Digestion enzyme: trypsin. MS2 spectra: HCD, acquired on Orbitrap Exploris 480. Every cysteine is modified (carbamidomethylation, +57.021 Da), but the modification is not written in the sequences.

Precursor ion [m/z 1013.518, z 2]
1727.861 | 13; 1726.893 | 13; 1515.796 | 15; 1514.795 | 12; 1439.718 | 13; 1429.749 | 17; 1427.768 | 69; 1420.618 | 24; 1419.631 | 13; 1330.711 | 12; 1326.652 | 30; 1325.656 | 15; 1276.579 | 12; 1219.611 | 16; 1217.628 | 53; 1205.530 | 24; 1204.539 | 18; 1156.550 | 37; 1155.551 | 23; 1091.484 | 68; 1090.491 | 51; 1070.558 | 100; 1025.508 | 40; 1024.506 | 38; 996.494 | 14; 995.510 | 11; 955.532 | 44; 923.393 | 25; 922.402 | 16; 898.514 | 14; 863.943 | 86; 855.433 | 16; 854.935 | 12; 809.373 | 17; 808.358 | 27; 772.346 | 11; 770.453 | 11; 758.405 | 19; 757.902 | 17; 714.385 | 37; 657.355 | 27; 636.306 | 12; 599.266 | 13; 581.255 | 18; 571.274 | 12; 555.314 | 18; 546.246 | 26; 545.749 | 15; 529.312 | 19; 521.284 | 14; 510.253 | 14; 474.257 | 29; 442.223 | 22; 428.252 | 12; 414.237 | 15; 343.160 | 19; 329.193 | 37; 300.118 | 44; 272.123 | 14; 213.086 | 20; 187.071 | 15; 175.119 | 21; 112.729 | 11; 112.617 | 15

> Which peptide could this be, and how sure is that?
1. EGLPDSPLFN[+0.9840]GQIQSIGPR, very high

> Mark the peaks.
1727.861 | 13 ?; 1726.893 | 13 ?; 1515.796 | 15 y14 isotope; 1514.795 | 12 y14; 1439.718 | 13 ?; 1429.749 | 17 ?; 1427.768 | 69 y13; 1420.618 | 24 ?; 1419.631 | 13 ?; 1330.711 | 12 y12; 1326.652 | 30 ?; 1325.656 | 15 ?; 1276.579 | 12 ?; 1219.611 | 16 ?; 1217.628 | 53 y11; 1205.530 | 24 ?; 1204.539 | 18 ?; 1156.550 | 37 ?; 1155.551 | 23 ?; 1091.484 | 68 ?; 1090.491 | 51 ?; 1070.558 | 100 y10; 1025.508 | 40 ?; 1024.506 | 38 ?; 996.494 | 14 ?; 995.510 | 11 ?; 955.532 | 44 y9; 923.393 | 25 ?; 922.402 | 16 ?; 898.514 | 14 y8; 863.943 | 86 y16++; 855.433 | 16 y16-NH3++; 854.935 | 12 y16-H2O++; 809.373 | 17 ?; 808.358 | 27 ?; 772.346 | 11 ?; 770.453 | 11 y7; 758.405 | 19 y14++ isotope; 757.902 | 17 y14++; 714.385 | 37 y13++; 657.355 | 27 ?; 636.306 | 12 ?; 599.266 | 13 b6; 581.255 | 18 b6-H2O; 571.274 | 12 a6; 555.314 | 18 ?; 546.246 | 26 ?; 545.749 | 15 ?; 529.312 | 19 y5; 521.284 | 14 ?; 510.253 | 14 PDSPL internal; 474.257 | 29 ?; 442.223 | 22 ?; 428.252 | 12 ?; 414.237 | 15 ?; 343.160 | 19 ?; 329.193 | 37 y3; 300.118 | 44 PDS internal; 272.123 | 14 ?; 213.086 | 20 PD internal; 187.071 | 15 b2; 175.119 | 21 y1; 112.729 | 11 ?; 112.617 | 15 ?